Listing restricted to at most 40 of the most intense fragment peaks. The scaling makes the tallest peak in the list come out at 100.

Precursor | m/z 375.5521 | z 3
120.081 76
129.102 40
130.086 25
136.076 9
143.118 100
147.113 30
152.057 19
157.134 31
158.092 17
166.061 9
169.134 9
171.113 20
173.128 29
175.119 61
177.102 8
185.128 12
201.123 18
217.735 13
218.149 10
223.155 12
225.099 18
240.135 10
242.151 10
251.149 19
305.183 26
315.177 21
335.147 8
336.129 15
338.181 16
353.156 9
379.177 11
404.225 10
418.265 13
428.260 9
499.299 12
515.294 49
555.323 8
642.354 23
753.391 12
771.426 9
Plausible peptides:
  LAGLQSHLSAK 99%
Cleavages seen: 8 of 10
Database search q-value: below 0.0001
Species: Proteus mirabilis
Fragment annotation: 129.102 is y1-H2O, 157.134 is a2, 147.113 is y1, 305.183 is y3, 130.086 is y1-NH3, 642.354 is y6, 201.123 is y2-NH3, 338.181 is int(SHL), 418.265 is y4, 185.128 is b2, 753.391 is y7-NH3, 218.149 is y2, 242.151 is b3, 353.156 is int(QSH), 335.147 is int(QSH-H2O), 555.323 is y5

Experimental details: Organisms in this study: Candida albicans and Proteus mirabilis HI4320. The sample: strain: HI4320; medium: KBM cell culture medium; treatment: none (unconditioned medium); time: 5 h. The proteins were cleaved with trypsin. MS/MS acquired on Q Exactive HF.